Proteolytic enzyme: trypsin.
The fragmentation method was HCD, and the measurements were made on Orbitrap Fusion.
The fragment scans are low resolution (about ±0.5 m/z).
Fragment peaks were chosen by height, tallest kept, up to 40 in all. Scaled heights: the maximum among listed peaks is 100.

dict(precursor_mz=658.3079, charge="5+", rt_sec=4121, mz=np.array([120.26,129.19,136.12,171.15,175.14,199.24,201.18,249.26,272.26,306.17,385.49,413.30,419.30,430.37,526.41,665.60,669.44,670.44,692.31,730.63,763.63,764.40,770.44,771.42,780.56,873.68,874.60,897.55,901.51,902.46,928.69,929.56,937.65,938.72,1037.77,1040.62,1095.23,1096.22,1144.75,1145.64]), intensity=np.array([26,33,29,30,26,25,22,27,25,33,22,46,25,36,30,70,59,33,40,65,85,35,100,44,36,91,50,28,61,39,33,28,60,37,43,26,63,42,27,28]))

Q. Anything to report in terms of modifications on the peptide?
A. None to report.

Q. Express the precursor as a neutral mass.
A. 3286.503 Da [(m/z − 1.00728) × 5].

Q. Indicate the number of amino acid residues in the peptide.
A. Peptide length = 26 residues.

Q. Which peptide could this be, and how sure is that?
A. RQQLEDMVVDSLQWDDHREETEELMR
Estimated confidence: very high, 99%
Close rivals: none

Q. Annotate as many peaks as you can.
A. y1 +R 175.14 | y2 +M 306.17 | y3 +L 419.30 | y10++ 665.60 | y12++ +DD 780.56 | y13++ +W 873.68 | y14++ +Q 937.65 | y16++ +SL 1037.77 | y16+++ 692.31 | y17++ +D 1095.23 | y17+++ 730.63 | y18++ +V 1144.75 | b3 +RQQ 413.30 | b4 +L 526.41 | b6 +ED 770.44 | b7 +M 901.51 | a1 129.19 | b6 13C 771.42 | b7 13C 902.46

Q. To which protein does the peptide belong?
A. Utrophin (Utrn, E9Q6R7), residues 2326 to 2351.

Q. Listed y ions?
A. y1, y2, y3, y10, y12, y13, y14, y16, y17 and y18.

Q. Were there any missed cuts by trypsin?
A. 2 found, after R1 and R18.

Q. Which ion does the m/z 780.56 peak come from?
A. You are looking at y12++ at m/z 780.56, which corresponds to the last 12 residues (DDHREETEELMR), charge 2+.